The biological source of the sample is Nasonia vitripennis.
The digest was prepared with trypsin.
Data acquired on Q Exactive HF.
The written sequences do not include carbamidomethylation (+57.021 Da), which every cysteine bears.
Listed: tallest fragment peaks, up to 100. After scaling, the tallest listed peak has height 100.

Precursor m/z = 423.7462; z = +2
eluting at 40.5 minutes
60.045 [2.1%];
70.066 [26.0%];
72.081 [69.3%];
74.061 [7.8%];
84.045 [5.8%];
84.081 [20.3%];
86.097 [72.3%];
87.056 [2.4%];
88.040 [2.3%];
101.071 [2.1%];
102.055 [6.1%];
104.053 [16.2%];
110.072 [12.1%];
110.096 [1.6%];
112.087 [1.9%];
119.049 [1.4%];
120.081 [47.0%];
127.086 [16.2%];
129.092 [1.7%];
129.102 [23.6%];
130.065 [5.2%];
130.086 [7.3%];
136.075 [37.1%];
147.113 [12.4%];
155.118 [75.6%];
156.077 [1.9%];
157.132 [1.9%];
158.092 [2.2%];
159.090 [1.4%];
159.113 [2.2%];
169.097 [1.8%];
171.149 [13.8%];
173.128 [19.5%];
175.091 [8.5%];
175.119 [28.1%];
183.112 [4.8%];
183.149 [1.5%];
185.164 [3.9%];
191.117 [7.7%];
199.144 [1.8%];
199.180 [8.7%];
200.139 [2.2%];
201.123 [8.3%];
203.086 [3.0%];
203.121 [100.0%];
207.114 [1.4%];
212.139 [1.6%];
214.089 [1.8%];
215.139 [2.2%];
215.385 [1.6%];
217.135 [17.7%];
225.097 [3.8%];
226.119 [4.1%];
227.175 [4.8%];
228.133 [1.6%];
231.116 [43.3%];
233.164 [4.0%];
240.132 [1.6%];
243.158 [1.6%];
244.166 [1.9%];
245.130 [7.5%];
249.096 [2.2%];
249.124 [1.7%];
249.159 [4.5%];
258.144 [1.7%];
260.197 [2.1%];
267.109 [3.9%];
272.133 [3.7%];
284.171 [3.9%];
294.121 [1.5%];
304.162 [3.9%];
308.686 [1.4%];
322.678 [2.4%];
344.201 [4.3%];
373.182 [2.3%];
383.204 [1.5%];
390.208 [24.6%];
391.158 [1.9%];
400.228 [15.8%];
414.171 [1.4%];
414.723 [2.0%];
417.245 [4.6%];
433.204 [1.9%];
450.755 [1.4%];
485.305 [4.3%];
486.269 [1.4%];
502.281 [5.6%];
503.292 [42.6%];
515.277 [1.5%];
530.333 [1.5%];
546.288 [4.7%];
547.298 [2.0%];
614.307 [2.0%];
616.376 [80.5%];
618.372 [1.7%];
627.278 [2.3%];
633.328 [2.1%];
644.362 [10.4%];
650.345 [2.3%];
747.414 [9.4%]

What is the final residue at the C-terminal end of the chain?
R (arginine).

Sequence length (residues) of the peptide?
It contains 7 residues.

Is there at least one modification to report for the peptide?
No reportable modification.

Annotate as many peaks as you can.
imm(V) (72.081), imm(T) (74.061), imm(L/I) (86.097), imm(N) (87.056), imm(M) (104.053), imm(R-NH3) (112.087), y1-NH3+ (158.092), y1+ (175.119), internal-LL-CO (199.180), a2+ (203.121), internal-LT (215.139), internal-ML-CO (217.135), internal-LL (227.175), b2+ (231.116), internal-ML (245.130), y2-NH3+ (272.133), b3+ (344.201), y3-NH3+ (373.182), y3+ (390.208), y4-NH3+ (486.269), y4+ (503.292), y5+ (616.376), y6+ (747.414)

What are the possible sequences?
VMLLTNR (secure)

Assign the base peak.
The annotation at m/z 203.121 is a2+, which stands for the first 2 residues (VM), charge 1+, minus CO.

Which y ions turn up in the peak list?
y1, y3, y4, y5 and y6.